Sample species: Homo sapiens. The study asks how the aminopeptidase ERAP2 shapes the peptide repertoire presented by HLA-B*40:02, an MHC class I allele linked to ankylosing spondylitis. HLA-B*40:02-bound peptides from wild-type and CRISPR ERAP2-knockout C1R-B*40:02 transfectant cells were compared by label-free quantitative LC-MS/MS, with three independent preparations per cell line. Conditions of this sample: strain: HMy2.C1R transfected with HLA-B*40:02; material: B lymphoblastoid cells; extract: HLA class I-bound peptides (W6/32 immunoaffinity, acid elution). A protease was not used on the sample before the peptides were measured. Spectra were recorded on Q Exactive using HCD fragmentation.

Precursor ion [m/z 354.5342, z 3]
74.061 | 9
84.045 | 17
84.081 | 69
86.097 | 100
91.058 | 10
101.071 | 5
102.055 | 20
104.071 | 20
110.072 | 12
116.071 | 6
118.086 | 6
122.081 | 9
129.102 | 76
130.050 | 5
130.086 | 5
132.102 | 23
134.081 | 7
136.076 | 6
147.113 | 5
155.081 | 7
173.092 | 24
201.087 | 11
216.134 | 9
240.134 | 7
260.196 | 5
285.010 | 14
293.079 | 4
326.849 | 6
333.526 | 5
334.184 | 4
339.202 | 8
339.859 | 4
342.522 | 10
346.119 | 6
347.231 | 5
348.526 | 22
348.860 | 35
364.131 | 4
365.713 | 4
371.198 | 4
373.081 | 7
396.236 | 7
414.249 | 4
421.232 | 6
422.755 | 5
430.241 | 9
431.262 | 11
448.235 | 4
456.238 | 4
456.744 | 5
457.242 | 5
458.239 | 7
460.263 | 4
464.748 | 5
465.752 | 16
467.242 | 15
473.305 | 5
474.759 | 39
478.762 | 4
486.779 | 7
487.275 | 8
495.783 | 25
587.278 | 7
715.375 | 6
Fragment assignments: T immonium at 74.06 | E-H2O immonium at 84.05 | K-NH3 immonium at 84.08 | L/I immonium at 86.10 | E immonium at 102.06 | y1 at 132.10 | a2 at 173.09 | b2 at 201.09 | y2 at 260.20 | y3 at 347.23 | prec-NH3³⁺ at 348.86 | a4 at 430.24 | y7²⁺ at 431.26 | b8-H2O²⁺ at 456.74 | b8-NH3²⁺ at 457.24 | b4 at 458.24 | b8²⁺ at 465.75 | y8-H2O²⁺ at 486.78 | y8-NH3²⁺ at 487.28 | y8²⁺ at 495.78 | b5 at 587.28 | b6 at 715.38
Shortlist:
  AERTEKSKL - fairly confident, 90%
Modified residues: none
Chemical formula: C44H80N14O16
Precursor mass error: -6.5 ppm
Share of listed intensity explained: 51%
Cleavages seen: 7 of 8
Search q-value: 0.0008
From protein: Ligand-dependent nuclear receptor corepressor-like protein (LCORL, Q8N3X6)
Species: Homo sapiens
Observed mass: 1060.581 Da
Residues the ladder does not order: R3-T4